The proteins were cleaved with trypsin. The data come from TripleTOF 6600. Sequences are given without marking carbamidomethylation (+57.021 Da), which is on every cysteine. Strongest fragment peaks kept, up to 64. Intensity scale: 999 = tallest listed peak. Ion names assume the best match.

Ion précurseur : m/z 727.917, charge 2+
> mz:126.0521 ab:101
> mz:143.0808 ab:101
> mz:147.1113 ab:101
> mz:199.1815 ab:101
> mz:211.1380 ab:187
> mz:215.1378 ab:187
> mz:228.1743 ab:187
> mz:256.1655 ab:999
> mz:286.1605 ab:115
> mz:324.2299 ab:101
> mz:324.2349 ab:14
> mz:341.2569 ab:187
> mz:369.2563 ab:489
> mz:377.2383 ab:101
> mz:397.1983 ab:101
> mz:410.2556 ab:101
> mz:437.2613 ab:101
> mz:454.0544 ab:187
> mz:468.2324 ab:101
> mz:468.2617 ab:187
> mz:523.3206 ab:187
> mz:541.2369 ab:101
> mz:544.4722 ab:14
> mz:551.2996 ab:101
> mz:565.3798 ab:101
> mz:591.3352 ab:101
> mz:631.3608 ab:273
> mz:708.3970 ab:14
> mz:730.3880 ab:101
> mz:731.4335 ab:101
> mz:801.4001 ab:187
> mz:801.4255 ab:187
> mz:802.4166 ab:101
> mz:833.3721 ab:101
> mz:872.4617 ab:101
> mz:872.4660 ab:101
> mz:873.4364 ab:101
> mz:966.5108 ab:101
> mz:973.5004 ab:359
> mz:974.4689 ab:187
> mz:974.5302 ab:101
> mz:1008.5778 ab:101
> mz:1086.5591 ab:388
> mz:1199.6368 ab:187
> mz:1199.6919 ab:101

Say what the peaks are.
ion	m/z
y1	147.1113
y4	468.2324
y6	730.3880
y7	801.4255
y8	872.4617
y9	973.5004
y10	1086.5591
y11	1199.6919
b2	143.0808
b3	256.1655
b4	369.2563
y11-H2O(2+)	591.3352
b6-H2O	565.3798
a3	228.1743
a4	341.2569
internal LT	215.1378
y7 isotope	802.4166

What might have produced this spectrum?
AALLLTAAVYYASK - 99%

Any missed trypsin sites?
No, none.

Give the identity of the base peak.
That's b3 at m/z 256.1655, in other words the first 3 residues (AAL), charge 1+.

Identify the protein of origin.
Chitotriosidase-1 (CHIT1_8, A0A438C8K0), residues 219 to 232 (shared; other genes: 4).

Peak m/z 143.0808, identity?
m/z 143.0808 is due to b2, that is, the first 2 residues (AA), charge 1+.